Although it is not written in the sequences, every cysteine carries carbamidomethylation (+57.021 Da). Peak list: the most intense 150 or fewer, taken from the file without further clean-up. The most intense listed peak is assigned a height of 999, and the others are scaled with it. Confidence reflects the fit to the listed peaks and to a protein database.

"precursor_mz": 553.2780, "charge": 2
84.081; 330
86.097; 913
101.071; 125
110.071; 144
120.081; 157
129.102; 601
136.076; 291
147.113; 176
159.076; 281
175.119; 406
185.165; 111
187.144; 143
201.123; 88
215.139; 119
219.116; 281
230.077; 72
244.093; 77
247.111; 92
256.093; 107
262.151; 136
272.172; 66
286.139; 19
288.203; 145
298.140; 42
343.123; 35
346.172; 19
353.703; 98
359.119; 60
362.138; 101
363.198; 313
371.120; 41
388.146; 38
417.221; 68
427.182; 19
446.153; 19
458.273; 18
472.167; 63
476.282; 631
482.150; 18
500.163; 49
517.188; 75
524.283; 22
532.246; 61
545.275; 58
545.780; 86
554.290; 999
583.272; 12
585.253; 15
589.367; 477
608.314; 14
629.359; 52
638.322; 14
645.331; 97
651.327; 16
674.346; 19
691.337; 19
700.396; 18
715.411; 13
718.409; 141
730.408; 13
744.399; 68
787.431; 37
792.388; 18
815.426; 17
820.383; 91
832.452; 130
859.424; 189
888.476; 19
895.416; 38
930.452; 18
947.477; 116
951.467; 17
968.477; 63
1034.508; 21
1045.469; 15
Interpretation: ASDNEILTSR
Confidence: confident
Other candidates: none
Modified residues: none | Formula: C44H76N14O19 | Precursor mass error: +0.3 ppm | Share of listed intensity explained: 46% | Bond coverage: 9 of 9 | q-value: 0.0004 | Stretches of unproven order: none
Ion assignments: 86.10: Imm-L/I, 159.08: b2, 175.12: y1, 187.14: LT-CO internal, 215.14: LT internal, 230.08: DN internal, 244.09: NE internal, 256.09: b3-H2O, 262.15: y2, 346.17: y3-NH3, 359.12: DNE internal, 363.20: y3, 371.12: b4-NH3, 388.15: b4, 446.15: SDNE internal, 458.27: y4-H2O, 476.28: y4, 500.16: b5-NH3, 517.19: b5, 589.37: y5, 700.40: y6-H2O, 718.41: y6, 815.43: y7-NH3, 832.45: y7, 930.45: y8-NH3, 947.48: y8, 1034.51: y9

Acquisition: The digest was prepared with trypsin. Instrument used: Q Exactive HF.